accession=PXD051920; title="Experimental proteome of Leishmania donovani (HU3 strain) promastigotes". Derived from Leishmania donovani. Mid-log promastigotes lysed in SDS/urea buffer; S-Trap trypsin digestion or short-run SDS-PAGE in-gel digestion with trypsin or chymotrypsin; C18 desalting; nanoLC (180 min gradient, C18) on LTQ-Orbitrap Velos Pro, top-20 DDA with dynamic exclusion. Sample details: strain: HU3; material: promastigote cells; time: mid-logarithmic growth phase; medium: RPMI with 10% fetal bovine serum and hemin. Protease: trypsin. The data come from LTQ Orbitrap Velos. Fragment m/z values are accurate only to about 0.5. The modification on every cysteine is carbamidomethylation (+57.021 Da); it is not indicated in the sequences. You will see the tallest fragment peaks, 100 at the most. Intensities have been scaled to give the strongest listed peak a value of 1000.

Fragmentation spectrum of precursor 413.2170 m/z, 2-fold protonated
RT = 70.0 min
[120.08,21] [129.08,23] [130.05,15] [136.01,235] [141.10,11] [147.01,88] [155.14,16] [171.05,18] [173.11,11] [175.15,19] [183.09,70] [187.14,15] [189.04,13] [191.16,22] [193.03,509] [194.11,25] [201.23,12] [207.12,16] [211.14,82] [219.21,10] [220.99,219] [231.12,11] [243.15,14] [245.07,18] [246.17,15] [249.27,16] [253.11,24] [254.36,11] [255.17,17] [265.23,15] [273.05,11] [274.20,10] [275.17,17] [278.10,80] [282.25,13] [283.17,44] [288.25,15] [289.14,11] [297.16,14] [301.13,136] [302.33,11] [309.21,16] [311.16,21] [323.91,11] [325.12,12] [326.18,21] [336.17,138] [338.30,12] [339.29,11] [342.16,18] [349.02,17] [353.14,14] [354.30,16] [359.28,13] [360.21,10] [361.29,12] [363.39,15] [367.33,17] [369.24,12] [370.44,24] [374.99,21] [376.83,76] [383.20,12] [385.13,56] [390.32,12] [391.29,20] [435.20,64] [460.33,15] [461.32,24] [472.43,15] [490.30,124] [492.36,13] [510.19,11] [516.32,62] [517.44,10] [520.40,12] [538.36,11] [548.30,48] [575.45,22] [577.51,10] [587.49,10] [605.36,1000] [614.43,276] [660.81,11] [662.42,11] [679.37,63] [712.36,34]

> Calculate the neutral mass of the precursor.
The expression (m/z − 1.00728) × 2 evaluates to 824.419 Da.

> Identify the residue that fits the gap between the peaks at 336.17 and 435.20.
A gap of 99.03 fits valine (V), residue mass 99.07.

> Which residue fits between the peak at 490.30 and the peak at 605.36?
That is a gap of 115.06, so it matches aspartate (D) (residue mass 115.03).

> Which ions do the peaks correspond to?
147.01 y1, 278.10 y2, 391.29 y3, 490.30 y4, 605.36 y5, 220.99 b2, 336.17 b3, 435.20 b4, 548.30 b5, 679.37 b6, 129.08 y1-H2O, 193.03 a2, 136.01 Imm-Y

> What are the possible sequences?
#1 GYDVIMK: near certain, 99%